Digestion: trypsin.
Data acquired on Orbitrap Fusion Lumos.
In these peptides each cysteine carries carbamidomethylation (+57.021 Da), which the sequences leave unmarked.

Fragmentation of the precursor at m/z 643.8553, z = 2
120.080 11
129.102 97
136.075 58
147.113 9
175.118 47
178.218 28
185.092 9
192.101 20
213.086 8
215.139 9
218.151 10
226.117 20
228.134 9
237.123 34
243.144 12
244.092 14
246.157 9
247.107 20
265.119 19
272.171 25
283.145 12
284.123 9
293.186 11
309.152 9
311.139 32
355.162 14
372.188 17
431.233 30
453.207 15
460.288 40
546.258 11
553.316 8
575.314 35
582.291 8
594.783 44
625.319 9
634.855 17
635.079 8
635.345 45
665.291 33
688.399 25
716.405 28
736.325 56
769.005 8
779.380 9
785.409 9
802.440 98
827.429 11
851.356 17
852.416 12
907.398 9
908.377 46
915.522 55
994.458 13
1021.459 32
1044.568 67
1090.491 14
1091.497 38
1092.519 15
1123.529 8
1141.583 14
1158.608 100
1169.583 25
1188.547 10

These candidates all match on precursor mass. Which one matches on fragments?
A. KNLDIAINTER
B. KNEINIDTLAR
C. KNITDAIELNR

B, namely KNEINIDTLAR. The b and y ions that match come to 4 for A, 12 for B and 4 for C.

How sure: very high
Peak assignments:
ion	m/z
y1	175.118
int(TL)	215.139
b2-NH3	226.117
int(IN)	228.134
b2	243.144
int(NE)	244.092
y2	246.157
b3-NH3	355.162
b3	372.188
y4	460.288
y5	575.314
b5-NH3	582.291
p-H2O^2+	634.855
p-NH3^2+	635.345
y6	688.399
y7-NH3	785.409
y7	802.440
b7	827.429
y8	915.522
y9	1044.568
y10-NH3	1141.583
y10	1158.608